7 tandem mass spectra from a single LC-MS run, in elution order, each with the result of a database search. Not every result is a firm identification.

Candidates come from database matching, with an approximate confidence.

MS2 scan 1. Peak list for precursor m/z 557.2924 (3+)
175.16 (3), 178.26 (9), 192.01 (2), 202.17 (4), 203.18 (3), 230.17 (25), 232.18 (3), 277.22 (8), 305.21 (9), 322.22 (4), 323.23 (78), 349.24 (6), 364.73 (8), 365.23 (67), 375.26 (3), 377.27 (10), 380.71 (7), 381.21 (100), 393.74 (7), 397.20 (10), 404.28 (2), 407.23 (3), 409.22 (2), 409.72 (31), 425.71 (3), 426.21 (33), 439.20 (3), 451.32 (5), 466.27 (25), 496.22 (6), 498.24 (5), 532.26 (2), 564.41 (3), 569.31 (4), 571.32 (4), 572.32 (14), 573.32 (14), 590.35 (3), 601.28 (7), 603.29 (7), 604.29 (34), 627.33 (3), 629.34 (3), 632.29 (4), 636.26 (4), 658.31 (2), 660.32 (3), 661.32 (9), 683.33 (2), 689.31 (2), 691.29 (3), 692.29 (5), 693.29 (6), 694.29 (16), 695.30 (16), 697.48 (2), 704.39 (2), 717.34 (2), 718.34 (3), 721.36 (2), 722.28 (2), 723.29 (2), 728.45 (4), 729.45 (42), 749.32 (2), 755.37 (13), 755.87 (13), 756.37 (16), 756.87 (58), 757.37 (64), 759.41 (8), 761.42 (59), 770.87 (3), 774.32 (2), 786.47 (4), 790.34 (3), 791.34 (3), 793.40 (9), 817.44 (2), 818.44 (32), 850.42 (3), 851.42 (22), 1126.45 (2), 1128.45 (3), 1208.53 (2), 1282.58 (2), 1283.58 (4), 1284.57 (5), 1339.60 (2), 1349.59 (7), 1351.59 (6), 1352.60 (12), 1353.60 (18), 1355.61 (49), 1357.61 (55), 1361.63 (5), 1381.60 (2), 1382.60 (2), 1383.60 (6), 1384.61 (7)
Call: unassigned
Observed mass: 1668.855 Da

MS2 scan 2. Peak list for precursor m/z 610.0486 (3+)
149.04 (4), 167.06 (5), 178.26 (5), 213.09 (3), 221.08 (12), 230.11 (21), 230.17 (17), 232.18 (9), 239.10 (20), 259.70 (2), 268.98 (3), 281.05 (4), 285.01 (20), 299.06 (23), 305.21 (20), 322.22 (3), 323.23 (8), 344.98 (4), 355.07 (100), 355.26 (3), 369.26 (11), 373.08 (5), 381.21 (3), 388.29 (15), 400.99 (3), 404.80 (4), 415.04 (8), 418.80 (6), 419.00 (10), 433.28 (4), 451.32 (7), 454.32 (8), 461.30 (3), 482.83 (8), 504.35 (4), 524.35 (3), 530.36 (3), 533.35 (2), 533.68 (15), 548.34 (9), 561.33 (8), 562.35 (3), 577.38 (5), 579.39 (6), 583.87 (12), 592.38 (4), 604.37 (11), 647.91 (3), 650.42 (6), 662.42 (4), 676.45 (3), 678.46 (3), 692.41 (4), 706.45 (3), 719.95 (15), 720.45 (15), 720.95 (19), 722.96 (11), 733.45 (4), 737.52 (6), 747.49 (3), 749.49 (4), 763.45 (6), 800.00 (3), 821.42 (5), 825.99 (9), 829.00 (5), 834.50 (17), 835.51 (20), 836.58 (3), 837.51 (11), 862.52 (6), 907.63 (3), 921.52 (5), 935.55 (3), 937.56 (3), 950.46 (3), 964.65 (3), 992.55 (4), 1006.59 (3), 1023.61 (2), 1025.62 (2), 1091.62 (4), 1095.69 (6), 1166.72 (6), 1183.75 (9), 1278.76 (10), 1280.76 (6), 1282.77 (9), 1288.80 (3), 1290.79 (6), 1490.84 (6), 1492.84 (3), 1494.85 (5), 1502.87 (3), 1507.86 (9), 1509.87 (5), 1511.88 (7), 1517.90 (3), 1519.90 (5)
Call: [+304.2071]-K[+304.2071]VAGMAK[+304.2071]PN
Assignment confidence: confident, 99%
Molecular formula: C63[13C]21H145N15[15N]6O20S
Matched intensity: 20%
Observed mass: 1827.124 Da
Identified fragments: y2 at 230.11 | tag ion at 305.21 | b6++ at 583.87 | precursor-NH3+++ at 604.37 | b1++ at 369.26 | b5++ at 548.34 | b4++ at 482.83 | b3++ at 454.32 | b2++ at 418.80 | b5 at 1095.69 | b6 at 1166.72 | b1 at 737.52 | y6 at 921.52 | y8 at 1091.62 | y3 at 662.42 | y4 at 733.45 | y7 at 992.55 | y2-NH3 at 213.09 | b3 at 907.63 | b2 at 836.58 | b4 at 964.65

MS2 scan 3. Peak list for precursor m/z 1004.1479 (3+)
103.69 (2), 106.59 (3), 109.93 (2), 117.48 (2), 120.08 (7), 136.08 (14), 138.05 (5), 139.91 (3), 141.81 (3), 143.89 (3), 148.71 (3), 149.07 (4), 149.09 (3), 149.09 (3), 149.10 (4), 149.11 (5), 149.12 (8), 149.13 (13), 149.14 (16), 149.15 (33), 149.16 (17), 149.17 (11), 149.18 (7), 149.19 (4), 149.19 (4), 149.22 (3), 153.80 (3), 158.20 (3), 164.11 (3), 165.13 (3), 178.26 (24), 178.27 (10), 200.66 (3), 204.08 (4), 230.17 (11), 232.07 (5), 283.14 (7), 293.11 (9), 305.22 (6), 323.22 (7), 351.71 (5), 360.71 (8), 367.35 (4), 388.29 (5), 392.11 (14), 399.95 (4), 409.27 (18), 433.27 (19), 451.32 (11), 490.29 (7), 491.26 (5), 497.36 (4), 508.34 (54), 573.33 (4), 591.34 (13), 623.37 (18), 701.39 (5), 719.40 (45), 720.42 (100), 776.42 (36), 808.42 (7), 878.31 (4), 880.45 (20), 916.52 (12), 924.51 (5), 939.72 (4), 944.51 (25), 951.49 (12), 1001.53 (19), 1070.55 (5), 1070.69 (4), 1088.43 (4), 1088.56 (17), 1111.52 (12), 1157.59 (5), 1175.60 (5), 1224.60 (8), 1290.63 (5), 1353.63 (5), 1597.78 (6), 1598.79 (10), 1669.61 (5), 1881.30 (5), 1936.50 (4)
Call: [+304.2071]-QGTQGPAGSSN[+0.9840]GFYEIC[+57.0215]AC[+57.0215]PDGK[+304.2071]
Assignment confidence: fairly confident, 85%
Other contenders: something else [doubtful, 15%]
Molecular formula: C115[13C]14H198N30[15N]4O44S2
Matched intensity: 62%
Observed mass: 3009.422 Da
Identified fragments: y4 at 720.42 | y2 at 508.34 | b4 at 719.40 | b5 at 776.42 | b7 at 944.51 | y5 at 880.45 | b1 at 433.27 | b8 at 1001.53 | y3 at 623.37 | b9 at 1088.56 | int. C[+57.0215]AC[+57.0215] at 392.11 | immonium Y at 136.08 | b3 at 591.34 | a7 at 916.52 | y7 at 1111.52 | y6 at 951.49 | y1 at 451.32 | int. YE at 293.11 | y4++ at 360.71 | y8 at 1224.60 | immonium F at 120.08 | b2 at 490.29 | tag ion at 305.22 | b10 at 1175.60 | int. C[+57.0215]A at 232.07 | b4-H2O at 701.39 | y9 at 1353.63 | b10-H2O at 1157.59 | b9-H2O at 1070.55 | y4-H2O++ at 351.71 | b11 at 1290.63 | b3-H2O at 573.33 | int. C[+57.0215]A-CO at 204.08

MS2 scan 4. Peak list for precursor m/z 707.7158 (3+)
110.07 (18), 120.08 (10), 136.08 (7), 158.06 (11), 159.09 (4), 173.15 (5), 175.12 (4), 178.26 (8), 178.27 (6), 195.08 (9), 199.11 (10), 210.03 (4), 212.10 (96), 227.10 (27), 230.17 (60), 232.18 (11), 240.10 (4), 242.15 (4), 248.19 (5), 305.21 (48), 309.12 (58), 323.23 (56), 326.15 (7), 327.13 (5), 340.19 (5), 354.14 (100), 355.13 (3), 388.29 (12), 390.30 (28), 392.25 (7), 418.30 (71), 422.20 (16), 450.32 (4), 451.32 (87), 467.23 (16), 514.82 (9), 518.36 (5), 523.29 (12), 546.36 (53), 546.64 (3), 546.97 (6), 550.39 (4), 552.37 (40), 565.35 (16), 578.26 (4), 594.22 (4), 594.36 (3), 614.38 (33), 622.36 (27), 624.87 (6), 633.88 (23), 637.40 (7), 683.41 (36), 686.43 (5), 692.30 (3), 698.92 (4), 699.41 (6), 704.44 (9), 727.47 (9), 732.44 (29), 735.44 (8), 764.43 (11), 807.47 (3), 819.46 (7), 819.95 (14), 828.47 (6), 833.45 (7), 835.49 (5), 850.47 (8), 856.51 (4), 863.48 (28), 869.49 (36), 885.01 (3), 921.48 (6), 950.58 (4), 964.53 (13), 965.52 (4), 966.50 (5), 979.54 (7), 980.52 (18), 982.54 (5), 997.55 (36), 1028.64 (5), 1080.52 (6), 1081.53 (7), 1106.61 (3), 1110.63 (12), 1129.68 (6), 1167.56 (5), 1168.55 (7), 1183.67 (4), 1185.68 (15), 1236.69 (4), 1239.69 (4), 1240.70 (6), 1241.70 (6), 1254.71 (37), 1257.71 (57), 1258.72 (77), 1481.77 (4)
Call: [+304.2071]-SMVLDDDSPEIYK[+304.2071] as its M+1 isotope
Assignment confidence: fairly confident, 90%
Molecular formula: C81[13C]14H152N16[15N]4O31S
Matched intensity: 16%
Observed mass: 2120.126 Da (M+1 peak)
Identified fragments: y1 at 451.32 | tag ion at 305.21 | y2 at 614.38 | b3 at 622.36 | b2 at 523.29 | y3 at 727.47 | b4 at 735.44 | b5 at 850.47 | b1 at 392.25 | b7 iso1 at 1081.53 | b8 iso1 at 1168.55 | immonium Y at 136.08 | b7 at 1080.52 | b8 at 1167.56 | y4 at 856.51 | a3 at 594.36

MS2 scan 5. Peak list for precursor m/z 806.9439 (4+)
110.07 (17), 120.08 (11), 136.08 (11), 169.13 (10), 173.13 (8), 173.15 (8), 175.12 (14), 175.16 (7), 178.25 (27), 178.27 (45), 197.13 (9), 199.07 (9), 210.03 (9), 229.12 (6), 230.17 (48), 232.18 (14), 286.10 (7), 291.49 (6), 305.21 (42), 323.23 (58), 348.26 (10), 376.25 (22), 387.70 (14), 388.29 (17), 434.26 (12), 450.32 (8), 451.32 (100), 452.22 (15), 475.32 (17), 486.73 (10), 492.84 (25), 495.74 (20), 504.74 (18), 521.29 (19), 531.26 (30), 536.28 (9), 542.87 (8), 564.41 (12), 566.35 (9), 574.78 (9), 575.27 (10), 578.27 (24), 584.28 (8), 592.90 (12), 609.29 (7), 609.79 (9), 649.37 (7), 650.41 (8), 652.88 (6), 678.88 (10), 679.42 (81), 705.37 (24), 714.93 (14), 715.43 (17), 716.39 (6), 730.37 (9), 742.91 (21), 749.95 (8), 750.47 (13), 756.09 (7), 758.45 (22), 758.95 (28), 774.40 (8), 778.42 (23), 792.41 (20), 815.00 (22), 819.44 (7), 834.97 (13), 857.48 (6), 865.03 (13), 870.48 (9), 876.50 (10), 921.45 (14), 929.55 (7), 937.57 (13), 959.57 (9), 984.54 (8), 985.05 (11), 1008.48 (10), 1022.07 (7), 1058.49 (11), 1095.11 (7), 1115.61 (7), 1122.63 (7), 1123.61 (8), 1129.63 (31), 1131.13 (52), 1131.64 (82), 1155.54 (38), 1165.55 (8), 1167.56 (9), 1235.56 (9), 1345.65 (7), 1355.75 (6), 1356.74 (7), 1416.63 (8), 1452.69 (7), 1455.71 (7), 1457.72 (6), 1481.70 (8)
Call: [+304.2071]-ESPSSQ[+0.9840]SASSLEVLSEDTVTK[+304.2071]K[+304.2071] as its M+2 isotope
Assignment confidence: fairly confident, 90%
Molecular formula: C119[13C]21H235N27[15N]6O51
Matched intensity: 25%
Observed mass: 3223.746 Da (M+2 peak)
Identified fragments: y1 at 451.32 | tag ion at 305.21 | y8++ iso1 at 758.95 | y3++ at 492.84 | b4 at 705.37 | y8++ at 758.45 | y9++ at 815.00 | b5 at 792.41 | b2 at 521.29 | y7++ iso1 at 715.43 | y7++ at 714.93 | b6 at 921.45 | b1 at 434.26 | y5++ at 592.90 | b7 at 1008.48 | b10-H2O at 1235.56 | b5-H2O at 774.40 | y6++ at 650.41

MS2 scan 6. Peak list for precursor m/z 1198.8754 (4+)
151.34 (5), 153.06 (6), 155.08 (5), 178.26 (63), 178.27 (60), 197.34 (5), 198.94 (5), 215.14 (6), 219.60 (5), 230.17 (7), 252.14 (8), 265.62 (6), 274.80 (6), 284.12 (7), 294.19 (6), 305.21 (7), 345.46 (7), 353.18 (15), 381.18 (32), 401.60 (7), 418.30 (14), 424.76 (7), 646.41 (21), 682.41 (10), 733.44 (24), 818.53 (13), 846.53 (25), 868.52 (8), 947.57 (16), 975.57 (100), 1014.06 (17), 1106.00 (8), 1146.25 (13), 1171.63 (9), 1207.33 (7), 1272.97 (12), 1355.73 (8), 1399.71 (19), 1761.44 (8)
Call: [+304.2071]-LLDSLEPPGEPGPSTSIPENDTVDGREEK[+304.2071]PAASDSSGK[+304.2071] as its M+1 isotope
Assignment confidence: tentative, 60%
Other contenders: [+304.2071]-LLDSLEPPGEPGPSTSIPEN[+0.9840]DTVDGREEK[+304.2071]PAASDSSGK[+304.2071] [doubtful, 30%]
Observed mass: 4791.472 Da (M+1 peak)
Identified fragments (best match): b6 at 975.57 | int. EPPG at 381.18 | b5 at 846.53 | b4 at 733.44 | b3 at 646.41 | b35+++ at 1399.71 | y14++ at 1014.06 | a6 at 947.57 | b1 at 418.30 | y28+++ at 1146.25 | a5 at 818.53 | y32+++ at 1272.97 | y4 at 682.41 | y17++ at 1171.63 | int. PPG at 252.14 | b10 at 1355.73 | tag ion at 305.21 | int. PGE at 284.12 | int. PG at 155.08

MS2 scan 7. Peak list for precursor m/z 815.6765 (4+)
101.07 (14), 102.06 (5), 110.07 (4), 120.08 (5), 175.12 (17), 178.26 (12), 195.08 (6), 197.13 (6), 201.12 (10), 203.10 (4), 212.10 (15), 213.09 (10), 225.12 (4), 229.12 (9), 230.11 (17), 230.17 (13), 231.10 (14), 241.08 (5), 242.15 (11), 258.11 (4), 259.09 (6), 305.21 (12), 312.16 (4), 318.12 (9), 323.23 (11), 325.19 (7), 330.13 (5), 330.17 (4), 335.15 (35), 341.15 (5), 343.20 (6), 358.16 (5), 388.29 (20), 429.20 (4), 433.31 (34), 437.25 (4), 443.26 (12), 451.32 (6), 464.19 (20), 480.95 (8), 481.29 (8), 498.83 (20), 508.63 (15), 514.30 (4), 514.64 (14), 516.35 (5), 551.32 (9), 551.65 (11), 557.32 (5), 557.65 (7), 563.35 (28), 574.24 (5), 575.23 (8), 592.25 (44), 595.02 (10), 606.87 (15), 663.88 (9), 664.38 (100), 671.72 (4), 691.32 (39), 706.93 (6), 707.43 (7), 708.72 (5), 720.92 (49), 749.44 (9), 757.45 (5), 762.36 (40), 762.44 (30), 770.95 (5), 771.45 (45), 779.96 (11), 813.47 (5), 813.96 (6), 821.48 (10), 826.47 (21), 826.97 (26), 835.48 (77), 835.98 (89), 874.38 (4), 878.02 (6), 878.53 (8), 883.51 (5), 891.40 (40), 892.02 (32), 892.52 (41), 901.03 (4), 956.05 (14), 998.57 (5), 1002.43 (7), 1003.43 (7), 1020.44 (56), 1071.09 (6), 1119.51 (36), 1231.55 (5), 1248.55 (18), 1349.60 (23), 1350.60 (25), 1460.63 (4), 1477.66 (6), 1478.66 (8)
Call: [+304.2071]-KK[+304.2071]MESDLTQLQTEVEEAVQEC[+57.0215]R
Assignment confidence: fairly confident, 95%
Other contenders: K[+304.2071]K[+304.2071]MESDLTQLQTEVEEAVQEC[+57.0215]R [doubtful, 5%]
Molecular formula: C124[13C]14H233N33[15N]4O48S2
Matched intensity: 84%
Observed mass: 3258.677 Da
Identified fragments (best match): b6++ at 664.38 | b9++ iso1 at 835.98 | b9++ at 835.48 | y8 at 1020.44 | b7++ at 720.92 | b8++ at 771.45 | y4 at 592.25 | b10++ iso1 at 892.52 | y6 at 762.36 | y7 at 891.40 | y5 at 691.32 | y9 at 1119.51 | y2 at 335.15 | b1 at 433.31 | b10++ at 892.02 | b8-H2O++ at 762.44 | b4++ at 563.35 | b9-H2O++ iso1 at 826.97 | y11 iso1 at 1350.60 | y11 at 1349.60 | b9-H2O++ at 826.47 | y3 at 464.19 | b3++ at 498.83 | y10 at 1248.55 | int. TQ at 230.11 | y1 at 175.12 | b5++ at 606.87 | int. TQ-H2O at 212.10 | b8+++ at 514.64 | int. TE at 231.10 | immonium Q at 101.07 | b11++ at 956.05 | tag ion at 305.21 | b6+++ at 443.26 | int. QL at 242.15 | int. TE-H2O at 213.09 | int. DL-CO at 201.12 | b10+++ at 595.02 | y2-NH3 at 318.12 | int. DL at 229.12 | y4-NH3 at 575.23 | b7+++ iso1 at 481.29 | b7+++ at 480.95 | y12 iso1 at 1478.66 | int. LTQ-H2O at 325.19 | y8-H2O iso1 at 1003.43 | y8-H2O at 1002.43 | b9+++ iso1 at 557.65 | y12 at 1477.66 | int. LTQ at 343.20 | int. EE at 259.09 | b13++ at 1071.09 | int. EE-H2O at 241.08 | immonium E at 102.06 | y4-H2O at 574.24 | b10-NH3++ at 883.51 | int. EEA at 330.13 | b9+++ at 557.32 | int. EVE at 358.16 | int. DLT-H2O at 312.16 | y7-NH3 at 874.38 | int. TE-CO at 203.10 | y12-NH3 at 1460.63 | int. QE at 258.11 | int. DLT at 330.17 | int. VEEA at 429.20

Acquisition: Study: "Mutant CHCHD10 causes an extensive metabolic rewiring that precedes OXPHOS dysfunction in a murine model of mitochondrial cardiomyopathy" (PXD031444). Organism(s): Mus musculus. Conditions of this sample: material: heart. Proteins were subjected to digestion with trypsin. Tandem mass spectra were obtained on Orbitrap Fusion Lumos by means of HCD fragmentation.